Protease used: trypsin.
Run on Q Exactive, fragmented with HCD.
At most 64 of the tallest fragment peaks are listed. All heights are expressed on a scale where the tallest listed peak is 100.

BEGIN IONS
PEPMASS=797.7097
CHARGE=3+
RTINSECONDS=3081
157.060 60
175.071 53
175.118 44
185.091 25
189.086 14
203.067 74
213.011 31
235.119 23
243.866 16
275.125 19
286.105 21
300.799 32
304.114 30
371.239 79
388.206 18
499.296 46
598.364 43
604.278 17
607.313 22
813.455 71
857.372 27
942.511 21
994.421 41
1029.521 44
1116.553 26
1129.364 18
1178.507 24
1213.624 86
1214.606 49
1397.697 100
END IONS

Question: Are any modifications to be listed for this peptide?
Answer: Modifications to report: none.

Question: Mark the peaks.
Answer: 175.118 (y1 +R) | 371.239 (y3 +PV) | 499.296 (y4 +Q) | 598.364 (y5 +V) | 813.455 (y7 +SQ) | 942.511 (y8 +E) | 1029.521 (y9 +S) | 1116.553 (y10 +S) | 1213.624 (y11 +P) | 607.313 (y11++) | 1397.697 (y13 +PS) | 203.067 (b2 +SD) | 304.114 (b3 +T) | 857.372 (b8) | 994.421 (b9 +H) | 1178.507 (b11 +PS) | 286.105 (b3-H2O) | 175.071 (a2) | 185.091 (internal-PS) | 189.086 (internal-TS) | 235.119 (internal-HP) | 275.125 (internal-HH) | 388.206 (internal-LHH)

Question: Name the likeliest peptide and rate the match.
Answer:
* SDTSDTLHHPSPSSESQVQPVR, high, 99%

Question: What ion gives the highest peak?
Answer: Peak at m/z 1397.697, assigned y13: the last 13 residues (PSPSSESQVQPVR), charge 1+.

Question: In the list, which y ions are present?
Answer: y1, y3, y4, y5, y7, y8, y9, y10, y11 and y13.

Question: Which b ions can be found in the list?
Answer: b2, b3, b8, b9 and b11.